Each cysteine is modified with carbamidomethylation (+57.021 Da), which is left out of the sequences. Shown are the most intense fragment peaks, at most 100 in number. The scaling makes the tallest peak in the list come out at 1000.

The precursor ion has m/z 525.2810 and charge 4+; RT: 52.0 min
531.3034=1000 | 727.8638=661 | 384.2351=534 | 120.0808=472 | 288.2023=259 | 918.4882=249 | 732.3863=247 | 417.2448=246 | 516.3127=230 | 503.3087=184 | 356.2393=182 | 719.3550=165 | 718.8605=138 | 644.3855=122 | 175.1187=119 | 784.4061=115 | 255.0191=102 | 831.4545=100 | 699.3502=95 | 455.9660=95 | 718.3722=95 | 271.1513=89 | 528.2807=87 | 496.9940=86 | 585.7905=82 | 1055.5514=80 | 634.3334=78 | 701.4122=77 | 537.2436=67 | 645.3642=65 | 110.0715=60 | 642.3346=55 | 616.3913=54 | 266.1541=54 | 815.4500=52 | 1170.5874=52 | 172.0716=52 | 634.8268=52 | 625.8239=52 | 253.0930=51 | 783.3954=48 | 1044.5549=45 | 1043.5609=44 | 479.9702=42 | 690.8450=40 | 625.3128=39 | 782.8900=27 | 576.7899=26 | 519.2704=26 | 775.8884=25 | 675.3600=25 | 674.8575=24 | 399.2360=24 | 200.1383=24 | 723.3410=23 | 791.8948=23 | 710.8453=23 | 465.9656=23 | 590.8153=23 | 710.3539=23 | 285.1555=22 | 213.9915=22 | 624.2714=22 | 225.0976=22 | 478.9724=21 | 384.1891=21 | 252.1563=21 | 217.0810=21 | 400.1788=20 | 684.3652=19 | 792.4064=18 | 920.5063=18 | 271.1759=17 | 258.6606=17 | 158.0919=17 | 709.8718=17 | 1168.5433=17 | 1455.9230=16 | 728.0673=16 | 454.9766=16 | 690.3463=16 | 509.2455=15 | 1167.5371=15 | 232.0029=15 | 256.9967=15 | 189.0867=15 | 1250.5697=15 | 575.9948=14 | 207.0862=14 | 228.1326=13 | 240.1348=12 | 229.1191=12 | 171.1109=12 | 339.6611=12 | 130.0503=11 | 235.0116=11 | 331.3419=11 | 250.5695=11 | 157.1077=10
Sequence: RNLFIGNLDHSVSEVELR
How sure: 99%
Chemical formula: C91H148N28O29
Precursor mass error: -0.9 ppm
Share of listed intensity explained: 86%
From protein: Putative RNA-binding protein 15B (RBM15B, Q8NDT2)
Assignments: [(175.1187, "y1 +R"), (288.2023, "y2 +L"), (417.2448, "y3 +E"), (516.3127, "y4 +V"), (258.6606, "y4++"), (732.3863, "y6 +SE"), (831.4545, "y7 +V"), (918.4882, "y8 +S"), (1055.5514, "y9 +H"), (528.2807, "y9++"), (585.7905, "y10++ +D"), (642.3346, "y11++ +L"), (699.3502, "y12++ +N"), (727.8638, "y13++ +G"), (784.4061, "y14++ +I"), (271.1513, "b2 +RN"), (384.2351, "b3 +L"), (531.3034, "b4 +F"), (266.1541, "b4++"), (644.3855, "b5 +I"), (701.4122, "b6 +G"), (815.4500, "b7 +N"), (1043.5609, "b9 +LD"), (590.8153, "b10++ +H"), (634.3334, "b11++ +S"), (791.8948, "b14++ +VSE"), (157.1077, "y1-H2O"), (158.0919, "y1-NH3"), (271.1759, "y2-NH3"), (399.2360, "y3-H2O"), (519.2704, "y9-H2O++"), (576.7899, "y10-H2O++"), (690.3463, "y12-H2O++"), (690.8450, "y12-NH3++"), (719.3550, "y13-NH3++"), (775.8884, "y14-NH3++"), (625.8239, "b11-NH3++"), (674.8575, "b12-H2O++"), (718.3722, "b13-H2O++"), (718.8605, "b13-NH3++"), (782.8900, "b14-H2O++"), (783.3954, "b14-NH3++"), (356.2393, "a3"), (503.3087, "a4"), (616.3913, "a5"), (171.1109, "int(IG)"), (172.0716, "int(GN)"), (189.0867, "int(SE-CO)"), (200.1383, "int(NL-CO)"), (207.0862, "int(HS-H2O)"), (217.0810, "int(SE)"), (225.0976, "int(HS)"), (228.1326, "int(NL)"), (229.1191, "int(LD)"), (253.0930, "int(DH)"), (285.1555, "int(IGN)"), (400.1788, "int(GNLD)"), (110.0715, "immonium H"), (120.0808, "immonium F"), (675.3600, "b12-H2O++ iso1"), (1044.5549, "b9 iso1")]

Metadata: Sample species: Homo sapiens. Tandem mass spectra were obtained by HCD.